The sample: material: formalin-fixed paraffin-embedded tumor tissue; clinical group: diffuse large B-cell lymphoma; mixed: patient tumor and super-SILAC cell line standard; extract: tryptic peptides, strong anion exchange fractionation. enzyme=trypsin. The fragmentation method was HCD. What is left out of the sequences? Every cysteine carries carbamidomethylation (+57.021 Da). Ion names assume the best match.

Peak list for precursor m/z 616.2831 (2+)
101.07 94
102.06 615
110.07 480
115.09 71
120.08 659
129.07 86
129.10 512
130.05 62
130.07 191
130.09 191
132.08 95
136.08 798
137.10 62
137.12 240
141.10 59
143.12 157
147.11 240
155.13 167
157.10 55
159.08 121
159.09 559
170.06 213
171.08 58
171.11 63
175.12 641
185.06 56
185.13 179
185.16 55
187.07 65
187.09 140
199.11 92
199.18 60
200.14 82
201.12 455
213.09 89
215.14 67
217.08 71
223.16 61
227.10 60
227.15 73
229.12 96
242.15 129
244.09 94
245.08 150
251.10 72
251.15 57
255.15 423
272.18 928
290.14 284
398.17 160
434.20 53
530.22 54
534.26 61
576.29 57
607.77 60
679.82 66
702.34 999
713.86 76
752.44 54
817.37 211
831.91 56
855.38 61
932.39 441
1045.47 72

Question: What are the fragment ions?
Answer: y(1) +R (175.12) | y(2) +D (290.14) | y(6) (702.34) | y(7) +N[Deamidated] (817.37) | y(8) +D (932.39) | y(9) +I (1045.47) | b(4) (530.22) | a(2) (272.18) | p-NH3++ (607.77) | imm W (159.09)

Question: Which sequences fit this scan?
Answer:
- WIDN[Deamidated]PTVDDR - near certain

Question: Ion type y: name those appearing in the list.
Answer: y1, y2, y6, y7, y8 and y9.

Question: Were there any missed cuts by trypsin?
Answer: None present.